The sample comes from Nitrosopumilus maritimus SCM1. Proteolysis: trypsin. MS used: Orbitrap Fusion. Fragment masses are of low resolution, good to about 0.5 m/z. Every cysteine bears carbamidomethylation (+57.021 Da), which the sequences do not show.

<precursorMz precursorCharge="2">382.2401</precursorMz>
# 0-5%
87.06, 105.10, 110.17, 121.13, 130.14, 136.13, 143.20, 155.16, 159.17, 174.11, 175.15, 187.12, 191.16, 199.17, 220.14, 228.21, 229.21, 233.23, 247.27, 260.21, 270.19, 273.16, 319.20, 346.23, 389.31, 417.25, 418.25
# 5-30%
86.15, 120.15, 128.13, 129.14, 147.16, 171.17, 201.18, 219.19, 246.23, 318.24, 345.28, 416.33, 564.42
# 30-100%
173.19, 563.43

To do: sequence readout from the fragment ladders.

The precursor at m/z 382.2401 with charge 2+ has a neutral mass of 762.466 Da.

The y series is read from the C-terminus and starts from water plus a proton (19.018):
y1 147.16: +128.14 = K/Q
y2 246.23: +99.07 = V
y3 345.28: +99.05 = V
y4 416.33: +71.05 = A
y5 563.43: +147.10 = F
Going from the last y ion to the whole peptide (MH+): 200.04 = a gap, perhaps A + E, or L/I + S, or T + V

The steps fix (200.04 Da)FAVV(K/Q), where a mass stands for residues that they leave open.

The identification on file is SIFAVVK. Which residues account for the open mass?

200.04 = SI (calculated 200.116)
Its calculated mass is 762.464 Da, and the precursor gives 762.466.

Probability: 0.99
Peak identities:
* 147.16 = y1
* 246.23 = y2
* 345.28 = y3
* 416.33 = y4
* 563.43 = y5
* 201.18 = b2
* 129.14 = y1-H2O
* 228.21 = y2-H2O
* 173.19 = a2
* 86.15 = imm. L/I
* 120.15 = imm. F
* 564.42 = y5 13C